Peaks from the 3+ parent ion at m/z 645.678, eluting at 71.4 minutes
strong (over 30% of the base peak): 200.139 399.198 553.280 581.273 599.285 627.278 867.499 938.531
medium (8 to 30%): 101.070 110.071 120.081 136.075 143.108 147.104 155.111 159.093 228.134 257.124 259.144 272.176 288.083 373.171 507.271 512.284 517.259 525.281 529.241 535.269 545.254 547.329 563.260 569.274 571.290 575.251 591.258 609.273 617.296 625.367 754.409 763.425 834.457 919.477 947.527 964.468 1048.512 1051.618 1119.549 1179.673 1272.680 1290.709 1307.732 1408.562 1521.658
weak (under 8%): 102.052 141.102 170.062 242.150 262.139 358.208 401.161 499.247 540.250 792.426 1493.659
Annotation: 200.139 (a2); 938.531 (y8); 399.198 (y3); 867.499 (y7); 1051.618 (y9); 754.409 (y6); 1179.673 (y10); 288.083 (DDG internal); 625.367 (y5); 101.070 (immonium Q); 228.134 (b2); 1307.732 (y11); 512.284 (y4); 1290.709 (y11-17); 110.071 (immonium H); 262.139 (y2)
First choice: NIDDGIQQIAIELIHDK (prob. 99%)
PTMs: none
Formula: C84H139N23O29
Calculated monoisotopic mass: 1934.0109 Da
Share of listed intensity explained: 35%
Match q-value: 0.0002
Observed mass: 1934.012 Da

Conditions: Protein digestion was performed with trypsin.